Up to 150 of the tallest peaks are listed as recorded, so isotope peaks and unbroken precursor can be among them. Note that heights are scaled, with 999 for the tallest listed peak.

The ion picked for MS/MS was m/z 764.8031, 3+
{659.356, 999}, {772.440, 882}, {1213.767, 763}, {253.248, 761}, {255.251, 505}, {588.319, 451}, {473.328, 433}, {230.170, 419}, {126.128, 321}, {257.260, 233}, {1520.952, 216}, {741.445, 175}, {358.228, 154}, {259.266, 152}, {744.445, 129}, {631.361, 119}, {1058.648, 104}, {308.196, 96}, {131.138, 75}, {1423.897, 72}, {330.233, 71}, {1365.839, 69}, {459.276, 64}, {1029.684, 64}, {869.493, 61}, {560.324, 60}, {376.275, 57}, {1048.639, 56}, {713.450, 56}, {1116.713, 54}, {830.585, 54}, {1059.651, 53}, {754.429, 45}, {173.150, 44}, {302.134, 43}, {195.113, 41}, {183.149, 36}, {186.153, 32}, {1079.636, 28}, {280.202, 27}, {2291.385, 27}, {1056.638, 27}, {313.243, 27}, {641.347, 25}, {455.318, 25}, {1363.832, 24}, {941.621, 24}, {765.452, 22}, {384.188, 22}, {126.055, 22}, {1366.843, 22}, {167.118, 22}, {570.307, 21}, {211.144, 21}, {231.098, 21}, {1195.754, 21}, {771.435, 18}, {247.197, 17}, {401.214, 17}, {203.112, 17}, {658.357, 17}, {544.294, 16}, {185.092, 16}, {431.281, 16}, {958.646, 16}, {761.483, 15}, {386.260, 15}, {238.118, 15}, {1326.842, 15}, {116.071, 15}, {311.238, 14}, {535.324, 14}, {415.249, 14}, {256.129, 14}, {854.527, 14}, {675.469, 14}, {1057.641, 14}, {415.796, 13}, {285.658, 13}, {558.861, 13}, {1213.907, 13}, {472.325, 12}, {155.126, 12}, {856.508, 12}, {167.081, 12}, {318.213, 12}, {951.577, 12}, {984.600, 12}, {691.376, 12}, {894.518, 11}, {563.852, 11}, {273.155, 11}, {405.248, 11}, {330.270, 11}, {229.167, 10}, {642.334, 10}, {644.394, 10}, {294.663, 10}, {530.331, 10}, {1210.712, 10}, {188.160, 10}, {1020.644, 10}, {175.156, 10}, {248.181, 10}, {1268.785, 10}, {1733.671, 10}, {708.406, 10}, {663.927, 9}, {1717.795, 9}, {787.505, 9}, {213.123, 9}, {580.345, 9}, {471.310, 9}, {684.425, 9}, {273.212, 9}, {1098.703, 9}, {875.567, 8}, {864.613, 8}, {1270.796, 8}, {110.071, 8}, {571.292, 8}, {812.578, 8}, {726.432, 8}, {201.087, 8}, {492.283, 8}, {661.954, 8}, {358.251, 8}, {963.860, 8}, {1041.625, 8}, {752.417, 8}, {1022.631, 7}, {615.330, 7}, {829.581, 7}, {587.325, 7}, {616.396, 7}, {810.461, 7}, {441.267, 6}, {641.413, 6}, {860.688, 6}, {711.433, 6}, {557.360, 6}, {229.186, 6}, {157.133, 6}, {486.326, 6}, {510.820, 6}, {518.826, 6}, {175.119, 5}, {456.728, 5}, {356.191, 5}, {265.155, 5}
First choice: [TMT6plex]-QTEALPPIPSAQK[TMT6plex]PK[TMT6plex], very high, 99%
Formula: C96[13C]12H181N22[15N]3O28 | Precursor error: +2.3 ppm | Explained intensity: 68% | Backbone bonds with an ion: 14 of 14 | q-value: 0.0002 | Neutral mass: 2291.387 Da | Stretches of unproven order: none
Explained peaks: [(376.275, "y1+"), (473.328, "y2+"), (830.585, "y3+"), (415.796, "y3++"), (958.646, "y4+"), (1029.684, "y5+"), (1116.713, "y6+"), (558.861, "y6++"), (1213.767, "y7+"), (1326.842, "y8+"), (663.927, "y8++"), (1423.897, "y9+"), (1520.952, "y10+"), (358.228, "b1+"), (459.276, "b2+"), (588.319, "b3+"), (659.356, "b4+"), (772.440, "b5+"), (869.493, "b6+"), (1079.636, "b8+"), (455.318, "y2-H2O+"), (812.578, "y3-H2O+"), (941.621, "y4-NH3+"), (471.310, "y4-NH3++"), (1098.703, "y6-H2O+"), (1195.754, "y7-H2O+"), (441.267, "b2-H2O+"), (570.307, "b3-H2O+"), (571.292, "b3-NH3+"), (641.347, "b4-H2O+"), (642.334, "b4-NH3+"), (754.429, "b5-H2O+"), (330.233, "a1+"), (431.281, "a2+"), (560.324, "a3+"), (631.361, "a4+"), (744.445, "a5+"), (167.081, "internal-PS-H2O"), (167.118, "internal-PP-CO"), (183.149, "internal-LP-CO"), (185.092, "internal-PS"), (195.113, "internal-PP"), (201.087, "internal-EA"), (211.144, "internal-LP"), (231.098, "internal-TE"), (238.118, "internal-PSA-H2O"), (256.129, "internal-PSA"), (302.134, "internal-TEA"), (308.196, "internal-LPP"), (384.188, "internal-PSAQ"), (405.248, "internal-PPIP"), (486.326, "internal-QK[TMT6plex]"), (492.283, "internal-PPIPS"), (557.360, "internal-AQK[TMT6plex]"), (644.394, "internal-SAQK[TMT6plex]"), (741.445, "internal-PSAQK[TMT6plex]"), (230.170, "tag ion"), (126.128, "tag reporter"), (131.138, "tag reporter")]

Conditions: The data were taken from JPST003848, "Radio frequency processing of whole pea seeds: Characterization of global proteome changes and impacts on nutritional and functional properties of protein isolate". The sample originates from Lathyrus oleraceus subsp. oleraceus. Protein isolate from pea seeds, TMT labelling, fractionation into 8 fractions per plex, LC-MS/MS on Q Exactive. The sample: material: seed protein isolate. The peptides result from digestion with trypsin. MS instrument: Q Exactive.